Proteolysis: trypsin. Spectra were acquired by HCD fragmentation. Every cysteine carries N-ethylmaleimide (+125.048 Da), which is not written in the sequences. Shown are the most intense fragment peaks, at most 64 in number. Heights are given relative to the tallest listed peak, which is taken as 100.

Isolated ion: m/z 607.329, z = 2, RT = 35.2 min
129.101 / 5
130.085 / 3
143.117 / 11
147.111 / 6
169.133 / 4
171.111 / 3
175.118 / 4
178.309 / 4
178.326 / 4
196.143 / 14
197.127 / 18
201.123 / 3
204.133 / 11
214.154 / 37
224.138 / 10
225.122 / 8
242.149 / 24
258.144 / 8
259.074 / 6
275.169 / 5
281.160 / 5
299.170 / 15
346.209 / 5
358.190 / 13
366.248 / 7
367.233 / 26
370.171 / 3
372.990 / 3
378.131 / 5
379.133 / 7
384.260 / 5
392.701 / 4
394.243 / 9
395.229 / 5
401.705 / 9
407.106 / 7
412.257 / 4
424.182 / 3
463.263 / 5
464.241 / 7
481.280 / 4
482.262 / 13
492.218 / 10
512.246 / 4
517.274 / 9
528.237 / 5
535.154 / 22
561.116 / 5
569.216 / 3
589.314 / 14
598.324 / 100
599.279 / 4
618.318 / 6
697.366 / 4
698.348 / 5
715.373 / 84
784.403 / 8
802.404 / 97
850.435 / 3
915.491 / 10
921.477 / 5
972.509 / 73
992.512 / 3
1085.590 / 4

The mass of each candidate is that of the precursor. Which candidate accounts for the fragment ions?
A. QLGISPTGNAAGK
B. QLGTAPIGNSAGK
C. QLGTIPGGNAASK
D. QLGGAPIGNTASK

Answer: A, QLGISPTGNAAGK. Matched b and y ions: 16 for A, 8 for B, 6 for C and 6 for D.

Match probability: 0.99
Marked peaks:
- 147.111: y1
- 204.133: y2
- 275.169: y3
- 346.209: y4
- 517.274: y6
- 618.318: y7
- 715.373: y8
- 358.190: y8++
- 802.404: y9
- 401.705: y9++
- 915.491: y10
- 972.509: y11
- 1085.590: y12
- 242.149: b2
- 299.170: b3
- 412.257: b4
- 129.101: y1-H2O
- 130.085: y1-NH3
- 258.144: y3-NH3
- 697.366: y8-H2O
- 698.348: y8-NH3
- 784.403: y9-H2O
- 392.701: y9-H2O++
- 224.138: b2-H2O
- 225.122: b2-NH3
- 281.160: b3-H2O
- 394.243: b4-H2O
- 395.229: b4-NH3
- 481.280: b5-H2O
- 482.262: b5-NH3
- 850.435: b9-H2O
- 921.477: b10-H2O
- 992.512: b11-H2O
- 214.154: a2
- 384.260: a4
- 598.324: prec-H2O++
- 143.117: LG-CO internal
- 171.111: LG internal
- 201.123: IS internal
- 370.171: PTGN internal
- 512.246: PTGNAA internal